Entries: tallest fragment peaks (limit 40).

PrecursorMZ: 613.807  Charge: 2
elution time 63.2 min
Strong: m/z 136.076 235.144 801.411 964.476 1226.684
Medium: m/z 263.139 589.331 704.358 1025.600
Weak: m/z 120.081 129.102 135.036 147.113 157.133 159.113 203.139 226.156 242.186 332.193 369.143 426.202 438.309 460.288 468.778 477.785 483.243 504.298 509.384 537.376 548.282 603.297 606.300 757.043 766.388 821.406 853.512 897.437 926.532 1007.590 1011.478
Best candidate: YVYPDERTAL
Match confidence: confident
Molecular formula: C56H83N13O18; Calculated mass: 1225.5979 Da; Share of listed intensity explained: 66%; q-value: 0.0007; Protein: Histone-lysine N-methyltransferase SETD7 (SETD7, Q8WTS6); Position in protein: 146-155
Labelled peaks:
136.08 immonium Y
203.14 y2
235.14 a2
263.14 b2
426.20 b3
460.29 y4
589.33 y5
704.36 y6
801.41 y7
964.48 y8

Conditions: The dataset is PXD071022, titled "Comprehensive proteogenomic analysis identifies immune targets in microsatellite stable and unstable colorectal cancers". Derived from Homo sapiens. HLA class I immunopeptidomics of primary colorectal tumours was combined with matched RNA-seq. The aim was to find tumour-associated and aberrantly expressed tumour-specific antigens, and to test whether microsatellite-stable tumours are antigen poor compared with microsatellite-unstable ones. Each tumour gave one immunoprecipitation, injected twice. Conditions of this sample: material: primary tumor tissue (colon); clinical group: colorectal adenocarcinoma; extract: HLA class I peptides (W6/32 immunoprecipitation). Peptides analyzed as is, no protease digest. For these measurements the instrument was Orbitrap Ascend.